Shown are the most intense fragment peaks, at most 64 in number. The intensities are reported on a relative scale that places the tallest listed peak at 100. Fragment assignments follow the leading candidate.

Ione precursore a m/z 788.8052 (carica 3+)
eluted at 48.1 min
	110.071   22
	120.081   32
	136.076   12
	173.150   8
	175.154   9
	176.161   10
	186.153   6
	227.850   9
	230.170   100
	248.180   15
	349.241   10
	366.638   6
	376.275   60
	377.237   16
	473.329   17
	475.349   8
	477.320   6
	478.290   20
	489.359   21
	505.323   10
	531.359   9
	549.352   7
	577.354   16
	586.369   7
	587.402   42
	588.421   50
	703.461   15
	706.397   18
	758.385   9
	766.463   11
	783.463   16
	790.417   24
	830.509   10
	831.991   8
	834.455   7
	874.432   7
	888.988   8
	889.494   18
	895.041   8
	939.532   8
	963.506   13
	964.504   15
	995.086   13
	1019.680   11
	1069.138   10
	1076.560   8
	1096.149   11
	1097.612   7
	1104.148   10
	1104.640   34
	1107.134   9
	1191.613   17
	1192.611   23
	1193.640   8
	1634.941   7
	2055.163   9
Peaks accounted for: 120.081: immonium F, 230.170: intact tag, 349.241: a1+, 376.275: y1+, 377.237: b1+, 478.290: b2+, 489.359: y2+, 549.352: a3+, 577.354: b3+, 587.402: y6++, 588.421: y3+, 703.461: y4+, 706.397: b4+, 834.455: b5+, 888.988: b11++, 963.506: b6+, 964.504: b6+ 13C, 995.086: b13++, 1191.613: b8+, 1192.611: b8+ 13C
Proposed peptides:
#1 [TMT6plex]-FTVEQEIDLK[TMT6plex]DVLK[TMT6plex] (99%)
Modifications: a TMT 6/10/11-plex tag on the N-terminus, a TMT 6/10/11-plex tag on K10 and a TMT 6/10/11-plex tag on K14 | Molecular formula: C100[13C]12H185N20[15N]3O31 | Calculated monoisotopic mass: 2363.3920 Da | Cleavages seen: 11 of 13 | Protein match: Neuroserpin (SERPINI1, Q99574) | Organism: Homo sapiens

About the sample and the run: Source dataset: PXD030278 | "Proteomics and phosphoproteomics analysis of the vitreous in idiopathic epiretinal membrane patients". The sample under study is from Homo sapiens. The sample: material: vitreous humor. Peptides were produced with trypsin as the protease. MS/MS on Orbitrap Exploris 480, fragmentation by HCD.